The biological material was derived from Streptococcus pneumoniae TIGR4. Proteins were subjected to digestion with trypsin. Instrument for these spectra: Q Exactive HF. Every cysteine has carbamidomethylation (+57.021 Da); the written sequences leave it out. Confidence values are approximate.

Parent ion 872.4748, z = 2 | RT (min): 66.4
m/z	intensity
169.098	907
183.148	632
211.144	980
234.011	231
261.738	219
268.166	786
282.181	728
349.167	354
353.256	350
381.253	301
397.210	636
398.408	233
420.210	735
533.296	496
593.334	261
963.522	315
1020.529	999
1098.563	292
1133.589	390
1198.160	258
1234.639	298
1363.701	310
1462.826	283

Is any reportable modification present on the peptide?
No, nothing to report.

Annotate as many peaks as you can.
349.167 is y3 +SDK | 420.210 is y4 +A | 533.296 is y5 +I | 1020.529 is y10 | 1133.589 is y11 +L | 1234.639 is y12 +T | 1363.701 is y13 +E | 211.144 is b2 +LP | 282.181 is b3 +A | 381.253 is b4 +V | 1098.563 is b11 | 593.334 is b6-H2O | 183.148 is a2 | 353.256 is a4 | 169.098 is internal PA | 268.166 is internal PAV | 397.210 is internal PAVE

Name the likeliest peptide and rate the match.
LPAVETLGSTEIIASDK, probability 99%